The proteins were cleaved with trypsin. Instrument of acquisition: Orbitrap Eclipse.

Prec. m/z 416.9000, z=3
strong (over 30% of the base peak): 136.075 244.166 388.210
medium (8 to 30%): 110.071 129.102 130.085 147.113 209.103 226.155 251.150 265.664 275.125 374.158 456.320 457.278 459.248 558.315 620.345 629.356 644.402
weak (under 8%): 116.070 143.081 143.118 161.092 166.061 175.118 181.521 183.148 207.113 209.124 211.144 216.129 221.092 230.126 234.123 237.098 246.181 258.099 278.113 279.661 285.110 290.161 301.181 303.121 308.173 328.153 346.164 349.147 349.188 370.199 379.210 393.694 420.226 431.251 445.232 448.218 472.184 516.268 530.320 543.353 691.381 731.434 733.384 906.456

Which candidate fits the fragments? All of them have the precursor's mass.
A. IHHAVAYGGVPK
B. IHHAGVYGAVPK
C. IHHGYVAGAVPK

Answer: A

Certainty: near certain
Fragment ions:
* 147.113 = y1
* 244.166 = y2
* 457.278 = y5
* 620.345 = y6
* 691.381 = y7
* 431.251 = y9^2
* 251.150 = b2
* 388.210 = b3
* 459.248 = b4
* 230.126 = b4^2
* 558.315 = b5
* 279.661 = b5^2
* 629.356 = b6
* 906.456 = b9
* 129.102 = y1-H2O
* 130.085 = y1-NH3
* 226.155 = y2-H2O
* 370.199 = b3-H2O
* 530.320 = a5
* 209.103 = int HA
* 221.092 = int YG
* 275.125 = int HH
* 278.113 = int YGG
* 308.173 = int HAV
* 346.164 = int HHA
* 379.210 = int HAVA
* 445.232 = int HHAV
* 110.071 = immonium H
* 136.075 = immonium Y